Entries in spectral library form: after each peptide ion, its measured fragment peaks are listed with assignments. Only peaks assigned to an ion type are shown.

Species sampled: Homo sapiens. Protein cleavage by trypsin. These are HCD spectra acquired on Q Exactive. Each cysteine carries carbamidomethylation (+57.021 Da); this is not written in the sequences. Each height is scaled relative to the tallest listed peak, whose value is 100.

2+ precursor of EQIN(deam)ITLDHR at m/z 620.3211
  86.097;68 "imm(L/I)"
  102.055;27 "a1"
  110.072;16 "imm(H)"
  175.119;29 "y1"
  201.124;15 "internal-IN(deam)-CO"
  229.119;13 "internal-IN(deam)"
  240.098;57 "b2-H2O"
  241.082;13 "b2-NH3"
  258.108;49 "b2"
  312.178;100 "y2"
  353.182;9 "b3-H2O"
  427.205;9 "y3"
  468.209;12 "b4-H2O"
  491.769;6 "y8^2"
  540.289;14 "y4"
  547.288;7 "y9-NH3^2"
  611.313;6 "prec-H2O^2"
  641.337;44 "y5"
  754.424;29 "y6"
  852.425;6 "y7-NH3"
  869.450;57 "y7"
  982.529;36 "y8"
Estimated probability: 99%

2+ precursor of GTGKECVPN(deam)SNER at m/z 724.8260
  175.120;13 "y1"
  186.124;41 "internal-GK"
  198.087;3 "b3-H2O"
  287.174;4 "internal-TGK"
  304.162;8 "y2"
  326.183;10 "b4-H2O"
  344.192;5 "b4"
  389.148;4 "internal-ECV"
  418.205;4 "y3"
  445.242;4 "a5"
  455.224;14 "b5-H2O"
  473.235;15 "b5"
  505.237;42 "y4"
  617.279;5 "y10^2"
  620.263;8 "y5"
  633.267;10 "b6"
  645.795;12 "y11^2"
  696.315;4 "y12^2"
  699.307;6 "y6-H2O"
  700.290;6 "y6-NH3"
  704.345;7 "a7"
  714.321;7 "b7-H2O"
  715.821;14 "prec-H2O^2"
  717.318;100 "y6"
  732.337;32 "b7"
  816.386;11 "y7"
  976.418;27 "y8"
  1105.465;34 "y9"
Estimated probability: 99%